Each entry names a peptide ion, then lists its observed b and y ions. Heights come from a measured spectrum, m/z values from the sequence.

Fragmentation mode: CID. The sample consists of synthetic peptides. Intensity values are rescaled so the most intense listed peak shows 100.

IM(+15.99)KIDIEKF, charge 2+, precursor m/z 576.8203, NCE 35
261.1267 (29) "b2"
294.1812 (32) "y2"
389.2217 (15) "b3"
423.2238 (12) "y3"
430.2333 (7) "b7++"
446.7606 (15) "y7++"
494.2808 (100) "b8++"
502.3058 (24) "b4"
520.2783 (46) "y8++"
536.3079 (49) "y4"
617.3327 (37) "b5"
651.3348 (32) "y5"
730.4167 (22) "b6"
764.4189 (39) "y6"
859.4594 (68) "b7"
892.5139 (83) "y7"
987.5543 (10) "b8"

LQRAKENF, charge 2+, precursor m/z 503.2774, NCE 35
166.0863 (14) "y1"
235.1477 (9) "b4++"
242.1499 (18) "b2"
280.1292 (23) "y2"
299.1952 (5) "b5++"
363.7165 (27) "b6++"
398.2510 (41) "b3"
409.1718 (9) "y3"
420.7379 (73) "b7++"
446.7354 (27) "y7++"
469.2881 (27) "b4"
537.2667 (9) "y4"
597.3831 (100) "b5"
608.3038 (18) "y5"
726.4257 (64) "b6"
764.4050 (45) "y6"

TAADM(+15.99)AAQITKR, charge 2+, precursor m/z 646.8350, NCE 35
303.2139 (17) "y2"
359.1561 (17) "b4"
404.2616 (50) "y3"
467.7606 (75) "y8++"
517.3456 (42) "y4"
525.2740 (42) "y9++"
560.7926 (100) "y10++"
596.3112 (17) "y11++"
716.4413 (67) "y6"
787.4785 (58) "y7"
889.4084 (8) "b9"
934.5139 (25) "y8"
1049.5408 (17) "y9"
1120.5779 (8) "y10"

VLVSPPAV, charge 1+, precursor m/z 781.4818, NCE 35
286.1761 (9) "y3"
383.2289 (100) "y4"
470.2609 (43) "y5"
496.3130 (5) "b5"
569.3293 (4) "y6"
593.3657 (1) "b6"
664.4028 (19) "b7"

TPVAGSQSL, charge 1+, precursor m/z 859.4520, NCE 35
298.1761 (8) "b3"
347.1925 (3) "y3"
369.2133 (17) "b4"
426.2347 (16) "b5"
434.2245 (4) "y4"
491.2460 (11) "y5"
513.2667 (19) "b6"
562.2831 (100) "y6"
641.3253 (89) "b7"
661.3515 (28) "y7"
728.3574 (81) "b8"
758.4043 (16) "y8"

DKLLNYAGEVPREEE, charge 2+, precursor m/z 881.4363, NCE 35
357.2133 (6) "b3"
470.2973 (8) "b4"
502.7560 (2) "b9++"
562.2467 (4) "y4"
584.3402 (3) "b5"
659.2995 (100) "y5"
678.8671 (3) "b12++"
703.3333 (3) "y12++"
743.3884 (10) "b13++"
747.4036 (11) "b6"
758.3679 (40) "y6"
759.8754 (10) "y13++"
807.9097 (28) "b14++"
818.4407 (14) "b7"
823.9229 (39) "y14++"
887.4105 (5) "y7"
944.4319 (54) "y8"
1004.5048 (17) "b9"
1015.4691 (56) "y9"
1103.5731 (43) "b10"
1178.5323 (35) "y10"
1200.6259 (1) "b11"
1292.5753 (39) "y11"
1356.7271 (1) "b12"
1405.6594 (22) "y12"
1518.7434 (11) "y13"

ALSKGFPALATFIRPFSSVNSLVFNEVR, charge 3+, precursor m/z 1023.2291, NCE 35
457.2769 (1) "b5"
604.3453 (6) "b6"
701.3981 (1) "b7"
737.4324 (1) "b14++"
763.4097 (1) "y6"
772.4352 (1) "b8"
876.4938 (3) "y7"
885.5193 (2) "b9"
903.0091 (1) "b17++"
932.5074 (2) "y16++"
946.5251 (2) "b18++"
956.5564 (4) "b10"
963.5258 (2) "y8"
996.0593 (3) "b19++"
1006.0416 (4) "y17++"
1056.5654 (5) "y18++"
1057.6040 (2) "b11"
1077.5687 (2) "y9"
1092.0840 (10) "y19++"
1148.6261 (3) "y20++"
1176.6372 (2) "y10"
1184.1447 (2) "y21++"
1202.6730 (2) "b23++"
1204.6725 (1) "b12"
1232.6710 (100) "y22++"
1306.2052 (17) "y23++"
1317.7566 (1) "b13"
1334.7159 (64) "y24++"
1397.7500 (3) "b26++"
1398.7634 (6) "y25++"
1442.2794 (1) "y26++"
1447.2842 (2) "b27++"
1594.8224 (2) "y14"

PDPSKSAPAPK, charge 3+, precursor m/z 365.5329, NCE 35
147.1128 (2) "y1"
206.6314 (13) "y4++"
213.0870 (32) "b2"
242.1499 (1) "y5++"
244.1656 (8) "y2"
263.1370 (4) "b5++"
285.6659 (3) "y6++"
306.6530 (4) "b6++"
310.1397 (1) "b3"
315.2027 (3) "y3"
342.1716 (10) "b7++"
349.7134 (6) "y7++"
393.2294 (3) "y8++"
397.1718 (5) "b4"
412.2554 (26) "y4"
426.2165 (7) "b9++"
441.7558 (100) "y9++"
474.7429 (2) "b10++"
483.2926 (6) "y5"
499.2693 (16) "y10++"
525.2667 (9) "b5"
570.3246 (9) "y6"

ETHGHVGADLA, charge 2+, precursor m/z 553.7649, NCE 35
368.1565 (1) "b3"
389.2031 (1) "y4"
438.7198 (3) "y9++"
446.2245 (1) "y5"
452.6990 (6) "b9++"
489.2436 (4) "y10++"
509.2411 (25) "b10++"
545.2930 (100) "y6"
562.2368 (2) "b5"
661.3052 (2) "b6"
739.3734 (2) "y8"
904.3907 (2) "b9"

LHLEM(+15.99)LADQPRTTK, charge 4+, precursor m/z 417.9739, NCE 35
244.1451 (3) "y6+++"
251.1503 (4) "b2"
301.6847 (1) "y5++"
306.1664 (6) "y8+++"
320.6598 (38) "b5++"
343.8611 (10) "y9+++"
364.2343 (6) "b3"
365.7140 (12) "y6++"
377.2018 (18) "b6++"
392.8729 (18) "y10+++"
423.2274 (11) "y7++"
435.8871 (3) "y11+++"
458.7460 (100) "y8++"
473.5818 (7) "y12+++"
474.5784 (1) "b12+++"
493.2769 (10) "b4"
515.2880 (51) "y9++"
519.2681 (1) "y13+++"
588.8057 (1) "y10++"
602.3621 (12) "y5"
640.3123 (26) "b5"
711.3639 (3) "b12++"
753.3964 (10) "b6"